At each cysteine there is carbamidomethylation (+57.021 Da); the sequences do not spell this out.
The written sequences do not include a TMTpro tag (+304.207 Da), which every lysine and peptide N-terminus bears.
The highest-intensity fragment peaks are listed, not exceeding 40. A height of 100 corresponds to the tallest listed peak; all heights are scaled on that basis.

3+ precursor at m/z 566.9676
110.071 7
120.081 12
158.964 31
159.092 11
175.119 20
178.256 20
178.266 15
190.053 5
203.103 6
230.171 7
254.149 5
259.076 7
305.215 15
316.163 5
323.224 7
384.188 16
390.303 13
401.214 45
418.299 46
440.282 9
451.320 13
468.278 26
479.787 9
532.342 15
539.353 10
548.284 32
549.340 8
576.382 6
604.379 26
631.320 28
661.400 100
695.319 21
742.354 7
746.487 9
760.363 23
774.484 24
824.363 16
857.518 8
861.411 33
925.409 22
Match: LWGLTEM(ox)FPER
Estimated confidence: 0.99
Competing matches: nothing close
Calculated mass: 1697.8772 Da | Error: +2.2 ppm | Share of listed intensity explained: 71% | Cleavages seen: 9 of 10 | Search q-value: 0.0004 | Organism: Mus musculus | Order not shown by the fragments: P9-E10
Labelled peaks:
110.071 7 unassigned
120.081 12 imm(F)
158.964 31 unassigned
159.092 11 imm(W)
175.119 20 y(1)
178.256 20 unassigned
178.266 15 unassigned
190.053 5 unassigned
203.103 6 unassigned
230.171 7 unassigned
254.149 5 unassigned
259.076 7 unassigned
305.215 15 whole tag
316.163 5 unassigned
323.224 7 unassigned
384.188 16 y(3)-NH3
390.303 13 a(1)
401.214 45 y(3)
418.299 46 b(1)
440.282 9 unassigned
451.320 13 unassigned
468.278 26 unassigned
479.787 9 unassigned
532.342 15 unassigned
539.353 10 unassigned
548.284 32 y(4)
549.340 8 unassigned
576.382 6 a(2)
604.379 26 b(2)
631.320 28 y(5)-CH4SO
661.400 100 b(3)
695.319 21 y(5)
742.354 7 unassigned
746.487 9 a(4)
760.363 23 y(6)-CH4SO
774.484 24 b(4)
824.363 16 y(6)
857.518 8 b(5)-H2O
861.411 33 y(7)-CH4SO
925.409 22 y(7)

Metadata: Organism of origin: Mus musculus. The sample: material: heart. Protease used: trypsin. Instrument: Orbitrap Fusion Lumos (fragmentation by HCD).